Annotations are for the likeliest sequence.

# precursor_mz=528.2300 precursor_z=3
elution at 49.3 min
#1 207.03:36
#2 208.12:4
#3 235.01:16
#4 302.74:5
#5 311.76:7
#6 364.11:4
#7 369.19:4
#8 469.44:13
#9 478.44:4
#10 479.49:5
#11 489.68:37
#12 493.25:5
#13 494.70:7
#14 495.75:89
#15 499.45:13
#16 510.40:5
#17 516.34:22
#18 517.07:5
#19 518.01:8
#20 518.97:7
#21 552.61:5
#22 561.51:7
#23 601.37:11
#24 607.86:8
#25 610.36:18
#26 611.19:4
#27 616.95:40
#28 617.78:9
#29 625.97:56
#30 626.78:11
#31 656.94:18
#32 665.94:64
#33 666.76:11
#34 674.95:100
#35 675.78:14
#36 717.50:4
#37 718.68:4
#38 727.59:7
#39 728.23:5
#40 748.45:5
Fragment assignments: y5^2+ = 311.76, y6^2+ +D = 369.19, y8^2+ +AE = 469.44, y10^2+ +S(ph)D = 610.36, y11^2+ +E = 674.95, y12^3+ +F = 499.45, b2 +SF = 235.01, b3 +E = 364.11, y10-H3PO4^2+ = 561.51, y10-H2O^2+ = 601.37, y11-H3PO4^2+ = 625.97, y11-H2O^2+ = 665.94, a2 = 207.03, parent-H3PO4^3+ = 495.75
Rank 1: SFES(ph)DAEDHKPLK [0.99]
Modified residues: phosphorylation on S4
Calculated mass: 1581.6712 Da
Mass error: -1.9 ppm
Matched intensity: 63%
Cleavages seen: 6 of 12
Protein match: Isoform 3 of Neuronal cell adhesion molecule (Nrcam, Q810U4-3)
Residues: 1179-1191
Measured neutral mass: 1581.668 Da
Stretches of unproven order: S4-D5, A6-E7, H9-K13

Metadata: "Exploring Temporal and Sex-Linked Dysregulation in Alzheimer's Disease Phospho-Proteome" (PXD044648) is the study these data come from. The specimen is from Mus musculus. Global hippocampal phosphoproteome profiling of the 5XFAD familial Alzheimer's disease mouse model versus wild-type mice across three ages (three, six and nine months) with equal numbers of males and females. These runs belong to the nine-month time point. Experimental condition: material: hippocampus; time: 9 months of age; extract: TiO2-enriched phosphopeptides. Enzymatic digestion was performed using trypsin. Peptides were fragmented with CID and the spectra were recorded on LTQ Orbitrap Elite. Fragment tolerance: 0.5 m/z.